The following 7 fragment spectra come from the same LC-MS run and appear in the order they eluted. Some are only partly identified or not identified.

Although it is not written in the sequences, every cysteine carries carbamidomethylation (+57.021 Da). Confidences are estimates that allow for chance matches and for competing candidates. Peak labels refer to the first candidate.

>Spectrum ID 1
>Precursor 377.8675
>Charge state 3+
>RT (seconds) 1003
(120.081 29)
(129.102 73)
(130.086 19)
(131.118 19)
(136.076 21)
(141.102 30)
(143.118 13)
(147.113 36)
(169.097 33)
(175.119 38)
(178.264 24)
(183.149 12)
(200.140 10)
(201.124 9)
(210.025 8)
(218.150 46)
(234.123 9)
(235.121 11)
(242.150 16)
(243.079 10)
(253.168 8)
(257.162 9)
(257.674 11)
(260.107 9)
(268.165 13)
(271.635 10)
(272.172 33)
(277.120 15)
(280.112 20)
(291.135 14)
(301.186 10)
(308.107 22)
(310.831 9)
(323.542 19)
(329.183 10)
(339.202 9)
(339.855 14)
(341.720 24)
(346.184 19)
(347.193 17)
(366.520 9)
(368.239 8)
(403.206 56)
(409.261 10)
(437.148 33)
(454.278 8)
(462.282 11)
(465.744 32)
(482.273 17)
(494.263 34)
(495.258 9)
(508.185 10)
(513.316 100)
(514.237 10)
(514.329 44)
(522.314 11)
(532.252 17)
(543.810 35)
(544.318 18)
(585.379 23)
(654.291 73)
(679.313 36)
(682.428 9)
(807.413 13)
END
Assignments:
- 175.119: y1
- 346.184: y3
- 403.206: y4
- 532.252: y5
- 679.313: y6
- 807.413: y7
- 339.855: y9+++
- 514.237: y5-H2O
- 120.081: imm. F
Likeliest peptide: NPIKFEGGNR
Match confidence: 95%
Other possibilities: -
Elemental formula: C49H78N16O15 | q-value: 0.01 | Neutral mass: 1130.581 Da

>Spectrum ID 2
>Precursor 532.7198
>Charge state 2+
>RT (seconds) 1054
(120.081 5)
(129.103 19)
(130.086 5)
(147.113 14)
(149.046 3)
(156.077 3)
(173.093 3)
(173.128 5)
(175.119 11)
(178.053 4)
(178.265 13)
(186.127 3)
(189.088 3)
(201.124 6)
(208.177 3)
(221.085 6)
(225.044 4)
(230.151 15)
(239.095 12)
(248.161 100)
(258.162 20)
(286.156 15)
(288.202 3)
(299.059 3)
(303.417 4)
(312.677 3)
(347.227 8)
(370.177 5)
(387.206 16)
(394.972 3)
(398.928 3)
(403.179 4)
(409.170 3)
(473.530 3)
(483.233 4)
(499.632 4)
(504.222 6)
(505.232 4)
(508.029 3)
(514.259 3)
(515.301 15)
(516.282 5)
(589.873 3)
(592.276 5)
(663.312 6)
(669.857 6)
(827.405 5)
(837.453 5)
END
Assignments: none made
Likeliest peptide: unknown
Neutral mass: 1063.425 Da

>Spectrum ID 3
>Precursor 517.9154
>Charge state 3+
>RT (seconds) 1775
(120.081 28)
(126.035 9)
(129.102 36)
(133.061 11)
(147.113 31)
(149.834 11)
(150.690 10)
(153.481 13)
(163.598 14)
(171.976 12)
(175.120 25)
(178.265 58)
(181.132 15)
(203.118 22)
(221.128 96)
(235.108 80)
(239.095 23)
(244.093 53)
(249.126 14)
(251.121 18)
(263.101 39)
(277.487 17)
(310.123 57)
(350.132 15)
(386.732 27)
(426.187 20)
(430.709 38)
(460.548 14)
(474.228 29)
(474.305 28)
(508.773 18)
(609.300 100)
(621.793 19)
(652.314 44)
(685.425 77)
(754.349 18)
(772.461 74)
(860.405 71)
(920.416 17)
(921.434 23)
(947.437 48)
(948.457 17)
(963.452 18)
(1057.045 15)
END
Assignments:
- 175.120: y1
- 860.405: y7
- 430.709: y7++
- 947.437: y8
- 474.228: y8++
- 652.314: y11++
- 249.126: b2
- 221.128: a2
- 120.081: imm. F
Likeliest peptide: TFDQLSPDESKER
Match confidence: 60%
Other possibilities: anything else (prob. 40%)
Neutral mass: 1550.724 Da

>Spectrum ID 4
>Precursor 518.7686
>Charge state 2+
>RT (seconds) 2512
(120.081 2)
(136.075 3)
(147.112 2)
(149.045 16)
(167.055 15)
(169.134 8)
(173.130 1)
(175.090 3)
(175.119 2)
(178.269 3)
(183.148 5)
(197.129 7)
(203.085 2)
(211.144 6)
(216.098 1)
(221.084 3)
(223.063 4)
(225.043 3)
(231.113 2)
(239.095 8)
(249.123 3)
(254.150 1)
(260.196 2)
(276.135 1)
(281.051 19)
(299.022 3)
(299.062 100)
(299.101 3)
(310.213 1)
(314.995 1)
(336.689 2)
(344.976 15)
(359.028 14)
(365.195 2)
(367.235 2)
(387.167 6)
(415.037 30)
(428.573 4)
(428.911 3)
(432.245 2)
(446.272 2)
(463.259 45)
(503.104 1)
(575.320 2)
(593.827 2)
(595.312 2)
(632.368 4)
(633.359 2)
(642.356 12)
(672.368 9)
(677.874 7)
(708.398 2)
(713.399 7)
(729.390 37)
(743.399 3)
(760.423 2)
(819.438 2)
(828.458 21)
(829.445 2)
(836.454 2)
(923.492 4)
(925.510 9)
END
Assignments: none made
Likeliest peptide: none found
Neutral mass: 1035.523 Da

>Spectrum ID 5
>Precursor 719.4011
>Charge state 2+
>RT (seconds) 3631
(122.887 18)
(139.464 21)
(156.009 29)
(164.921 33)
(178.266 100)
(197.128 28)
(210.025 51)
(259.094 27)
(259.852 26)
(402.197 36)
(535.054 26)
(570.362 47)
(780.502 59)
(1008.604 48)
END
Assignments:
- 570.362: y5
- 780.502: y7
- 1008.604: y9
Likeliest peptide: SGDGIVEPIPLNVK
Match confidence: 60%
Other possibilities: anything else (prob. 40%)
Neutral mass: 1436.788 Da

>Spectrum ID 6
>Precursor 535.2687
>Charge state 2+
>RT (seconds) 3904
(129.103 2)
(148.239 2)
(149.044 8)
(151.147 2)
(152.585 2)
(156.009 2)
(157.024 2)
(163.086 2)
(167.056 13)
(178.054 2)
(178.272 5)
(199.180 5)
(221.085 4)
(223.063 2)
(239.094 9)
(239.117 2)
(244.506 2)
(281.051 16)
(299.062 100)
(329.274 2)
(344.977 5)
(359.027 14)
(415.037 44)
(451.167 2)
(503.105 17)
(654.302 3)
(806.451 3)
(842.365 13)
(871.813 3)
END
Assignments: none made
Likeliest peptide: unknown
Neutral mass: 1068.523 Da

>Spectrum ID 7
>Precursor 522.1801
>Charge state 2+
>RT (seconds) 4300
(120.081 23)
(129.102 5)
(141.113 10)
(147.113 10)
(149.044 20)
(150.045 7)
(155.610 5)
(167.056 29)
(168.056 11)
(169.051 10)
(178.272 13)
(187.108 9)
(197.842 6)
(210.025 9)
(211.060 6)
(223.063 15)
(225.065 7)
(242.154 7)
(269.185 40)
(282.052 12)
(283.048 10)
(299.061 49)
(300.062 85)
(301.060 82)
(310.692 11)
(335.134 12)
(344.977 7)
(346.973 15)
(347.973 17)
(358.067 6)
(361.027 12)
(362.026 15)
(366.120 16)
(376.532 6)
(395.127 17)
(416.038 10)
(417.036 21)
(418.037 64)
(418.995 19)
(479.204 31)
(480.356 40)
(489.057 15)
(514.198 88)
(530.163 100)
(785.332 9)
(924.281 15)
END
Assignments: none made
Likeliest peptide: unknown
Neutral mass: 1042.346 Da

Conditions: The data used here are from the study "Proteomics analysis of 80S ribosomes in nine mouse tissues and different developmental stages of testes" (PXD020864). Organism(s): Mus musculus. 80S monosomes isolated; proteins extracted in urea buffer, trypsin digested, desalted on tC18 Sep-Pak; nanoLC (Easy-nLC 1200, PepMap C18 trap and 25 cm analytical column) coupled to Orbitrap Fusion Lumos. Recorded for this sample: material: testis; time: 4 weeks postnatal; extract: 80S ribosome (monosome) proteins. Enzyme used for proteolysis: trypsin. Which instrument and fragmentation? Orbitrap Fusion Lumos and HCD.